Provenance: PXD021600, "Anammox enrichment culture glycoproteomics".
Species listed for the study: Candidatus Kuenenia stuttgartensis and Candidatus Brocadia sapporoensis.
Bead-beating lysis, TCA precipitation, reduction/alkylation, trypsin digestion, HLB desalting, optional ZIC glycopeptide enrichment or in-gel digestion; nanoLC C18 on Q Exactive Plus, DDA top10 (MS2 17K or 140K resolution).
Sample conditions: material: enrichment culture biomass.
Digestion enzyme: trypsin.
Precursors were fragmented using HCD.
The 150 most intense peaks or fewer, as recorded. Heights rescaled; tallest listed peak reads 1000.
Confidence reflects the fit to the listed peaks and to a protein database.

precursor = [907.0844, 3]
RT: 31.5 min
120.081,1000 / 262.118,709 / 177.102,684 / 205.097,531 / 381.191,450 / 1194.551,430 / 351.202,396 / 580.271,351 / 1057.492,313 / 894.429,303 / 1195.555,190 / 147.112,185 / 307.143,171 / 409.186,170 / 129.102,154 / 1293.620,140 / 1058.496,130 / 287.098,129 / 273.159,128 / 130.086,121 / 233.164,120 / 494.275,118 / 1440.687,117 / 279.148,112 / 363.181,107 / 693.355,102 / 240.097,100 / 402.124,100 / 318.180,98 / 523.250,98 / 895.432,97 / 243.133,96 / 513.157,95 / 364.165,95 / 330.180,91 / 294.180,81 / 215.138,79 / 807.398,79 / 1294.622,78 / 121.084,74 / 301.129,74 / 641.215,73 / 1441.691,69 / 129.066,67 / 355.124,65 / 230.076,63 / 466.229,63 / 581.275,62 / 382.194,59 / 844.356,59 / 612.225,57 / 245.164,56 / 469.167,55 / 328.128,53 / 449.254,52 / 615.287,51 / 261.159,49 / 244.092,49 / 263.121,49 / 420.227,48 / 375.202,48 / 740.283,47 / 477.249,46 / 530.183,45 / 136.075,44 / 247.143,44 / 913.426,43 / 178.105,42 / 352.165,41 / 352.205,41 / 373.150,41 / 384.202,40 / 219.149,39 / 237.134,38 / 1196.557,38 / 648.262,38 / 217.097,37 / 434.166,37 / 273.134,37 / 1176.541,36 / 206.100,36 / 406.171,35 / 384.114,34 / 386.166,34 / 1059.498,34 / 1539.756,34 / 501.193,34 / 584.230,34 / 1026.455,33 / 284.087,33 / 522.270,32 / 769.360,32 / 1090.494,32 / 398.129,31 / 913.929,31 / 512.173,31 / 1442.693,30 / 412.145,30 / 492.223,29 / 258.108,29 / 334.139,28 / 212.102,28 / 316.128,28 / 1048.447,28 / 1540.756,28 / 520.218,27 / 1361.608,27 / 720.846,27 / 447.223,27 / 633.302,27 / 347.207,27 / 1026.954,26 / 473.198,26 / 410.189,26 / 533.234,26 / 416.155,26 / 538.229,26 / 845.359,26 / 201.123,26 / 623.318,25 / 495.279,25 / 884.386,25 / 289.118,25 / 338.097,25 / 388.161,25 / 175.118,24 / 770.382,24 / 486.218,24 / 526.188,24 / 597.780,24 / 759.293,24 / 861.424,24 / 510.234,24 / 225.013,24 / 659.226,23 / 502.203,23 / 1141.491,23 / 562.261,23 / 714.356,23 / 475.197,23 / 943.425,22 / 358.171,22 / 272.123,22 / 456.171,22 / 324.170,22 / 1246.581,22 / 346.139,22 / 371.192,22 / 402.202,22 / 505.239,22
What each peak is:
- 120.081: Imm-F
- 121.084: Imm-F isotope
- 129.102: y1-H2O
- 130.086: y1-NH3
- 136.075: Imm-Y
- 147.112: y1
- 177.102: a2
- 178.105: a2 isotope
- 205.097: b2
- 206.100: b2 isotope
- 215.138: internal IE-CO
- 219.149: internal VF-CO
- 230.076: internal DGG
- 233.164: internal FI-CO
- 237.134: internal VH
- 240.097: internal EQ-H2O
- 243.133: internal IE
- 244.092: internal QD
- 247.143: internal VF
- 258.108: internal EQ
- 261.159: internal FI
- 262.118: b3
- 263.121: b3 isotope
- 272.123: internal GDV
- 273.134: internal HY-CO
- 287.098: internal DGGG
- 294.180: y2
- 301.129: internal HY
- 318.180: internal GFI
- 351.202: y3
- 352.165: internal FGF
- 352.205: y3 isotope
- 371.192: internal IEQ
- 381.191: a4
- 382.194: a4 isotope
- 384.202: internal FVH
- 388.161: internal HYS
- 409.186: b4
- 410.189: b4 isotope
- 447.223: internal GFIE
- 466.229: y4
- 486.218: internal IEQD
- 494.275: a5
- 495.279: a5 isotope
- 502.203: internal HYSN
- 505.239: y5-H2O
- 522.270: b5
- 523.250: y5
- 562.261: y6-H2O
- 580.271: y6
- 581.275: y6 isotope
- 597.780: y11++
- 633.302: b6-H2O
- 693.355: y7
- 720.846: y13++
- 770.382: y14++
- 807.398: y8
- 894.429: y9
- 895.432: y9 isotope
- 1026.455: y20-NH3++
- 1026.954: y20-NH3++ isotope
- 1057.492: y10
- 1058.496: y10 isotope
- 1059.498: y10 2nd isotope
- 1090.494: b21-NH3++
- 1176.541: y11-H2O
- 1194.551: y11
- 1195.555: y11 isotope
- 1196.557: y11 2nd isotope
- 1293.620: y12
- 1294.622: y12 isotope
- 1440.687: y13
- 1441.691: y13 isotope
- 1442.693: y13 2nd isotope
- 1539.756: y14
- 1540.756: y14 isotope
Shortlist: {"GFGFIEQDGGGDVFVHYSNIGGDGFK": "almost certain"}
Modifications: none; Formula: C124H171N31O39; Calculated mass: 2718.2350 Da; Explained intensity: 75%; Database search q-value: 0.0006; Measured neutral mass: 2718.231 Da